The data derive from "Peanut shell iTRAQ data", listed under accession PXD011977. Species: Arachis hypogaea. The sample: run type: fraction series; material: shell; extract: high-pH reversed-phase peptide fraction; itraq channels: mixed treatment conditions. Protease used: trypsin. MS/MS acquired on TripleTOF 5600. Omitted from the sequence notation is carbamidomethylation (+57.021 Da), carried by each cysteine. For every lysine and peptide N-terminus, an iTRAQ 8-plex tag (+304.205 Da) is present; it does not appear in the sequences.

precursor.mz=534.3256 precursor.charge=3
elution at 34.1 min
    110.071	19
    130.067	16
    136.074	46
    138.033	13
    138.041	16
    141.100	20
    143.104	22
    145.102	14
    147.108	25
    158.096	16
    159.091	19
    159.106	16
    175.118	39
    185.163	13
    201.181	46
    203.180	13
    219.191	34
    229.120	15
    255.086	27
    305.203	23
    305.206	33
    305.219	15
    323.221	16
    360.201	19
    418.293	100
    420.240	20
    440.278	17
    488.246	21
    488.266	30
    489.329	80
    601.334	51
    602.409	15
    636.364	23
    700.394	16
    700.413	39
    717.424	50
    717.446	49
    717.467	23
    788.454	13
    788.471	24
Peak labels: 175.118 [y1 +R], 360.201 [y3 +QG], 488.266 [y4 +Q], 601.334 [y5 +I], 700.413 [y6 +V], 418.293 [b1 +L], 489.329 [b2 +A], 602.409 [b3 +L], 717.446 [b4 +D], 788.471 [b5 +A]
Likeliest peptide: LALDALVIQQGR
Estimated probability: 0.99
Other candidates: none in contention
Modified residues: only the fixed ones
Precursor error: -4.1 ppm
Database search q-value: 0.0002
Observed mass: 1599.955 Da
Stretches of unproven order: Q10-G11